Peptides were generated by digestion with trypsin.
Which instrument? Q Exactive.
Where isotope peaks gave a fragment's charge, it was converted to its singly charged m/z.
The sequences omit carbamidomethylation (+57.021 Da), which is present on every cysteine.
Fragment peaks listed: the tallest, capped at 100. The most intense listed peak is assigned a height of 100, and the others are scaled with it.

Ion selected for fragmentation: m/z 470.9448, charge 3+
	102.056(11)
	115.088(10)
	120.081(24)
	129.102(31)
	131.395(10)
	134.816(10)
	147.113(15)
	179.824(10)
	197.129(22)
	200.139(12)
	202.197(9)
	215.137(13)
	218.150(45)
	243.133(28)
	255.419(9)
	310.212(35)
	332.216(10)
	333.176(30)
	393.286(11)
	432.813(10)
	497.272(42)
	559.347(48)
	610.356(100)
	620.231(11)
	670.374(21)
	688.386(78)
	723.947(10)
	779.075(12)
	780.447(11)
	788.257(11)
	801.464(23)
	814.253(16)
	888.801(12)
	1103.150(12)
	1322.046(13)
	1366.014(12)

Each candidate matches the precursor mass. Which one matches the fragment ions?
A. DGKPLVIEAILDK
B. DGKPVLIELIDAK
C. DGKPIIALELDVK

Candidate B, DGKPVLIELIDAK.

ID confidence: 99%
Identified fragments: 610.36 = b6; 688.39 = y6; 559.35 = y5; 218.15 = y2; 497.27 = b5; 310.21 = internal-PVL; 129.10 = y1-H2O; 333.18 = y3; 243.13 = internal-IE; 801.46 = y7; 197.13 = internal-PV; 670.37 = y6-H2O; 147.11 = y1; 215.14 = internal-IE-CO; 200.14 = y2-H2O; 102.06 = immonium E